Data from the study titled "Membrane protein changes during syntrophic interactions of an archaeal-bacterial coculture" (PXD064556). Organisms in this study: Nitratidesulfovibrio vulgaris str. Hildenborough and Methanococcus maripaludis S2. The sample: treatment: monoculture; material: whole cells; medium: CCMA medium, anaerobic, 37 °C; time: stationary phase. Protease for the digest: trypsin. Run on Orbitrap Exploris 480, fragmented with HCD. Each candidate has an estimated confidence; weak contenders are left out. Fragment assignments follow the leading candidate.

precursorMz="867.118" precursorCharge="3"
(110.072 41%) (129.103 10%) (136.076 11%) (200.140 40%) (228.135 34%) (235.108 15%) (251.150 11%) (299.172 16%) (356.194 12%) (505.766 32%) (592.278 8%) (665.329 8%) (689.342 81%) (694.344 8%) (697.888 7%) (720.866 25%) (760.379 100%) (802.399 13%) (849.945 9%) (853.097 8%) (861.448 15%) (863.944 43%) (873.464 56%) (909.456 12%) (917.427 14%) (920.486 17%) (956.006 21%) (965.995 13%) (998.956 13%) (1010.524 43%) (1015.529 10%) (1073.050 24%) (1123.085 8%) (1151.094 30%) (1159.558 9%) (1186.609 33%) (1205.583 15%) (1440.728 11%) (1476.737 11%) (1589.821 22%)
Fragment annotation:
689.342	y(7)+
760.379	y(8)+
873.464	y(9)+
1010.524	y(10)+
505.766	y(10)++
697.888	y(14)++
909.456	y(18)++
965.995	y(19)++
1015.529	y(20)++
1073.050	y(21)++
1151.094	y(23)++
1186.609	y(24)++
228.135	b(2)+
299.172	b(3)+
356.194	b(4)+
1205.583	b(12)+
1476.737	b(15)+
1589.821	b(16)+
863.944	b(17)++
920.486	b(18)++
956.006	b(19)++
200.140	a(2)+
861.448	precursor-NH3+++
251.150	int IH
110.072	imm H
Leading candidate: NLAGVDVITANDLSAIHIAPGTMAGR with a sodium ion in place of a proton (+21.982 Da) (unlocalised)
How sure: high, 90%
Close rivals: -
Organism: Methanococcus maripaludis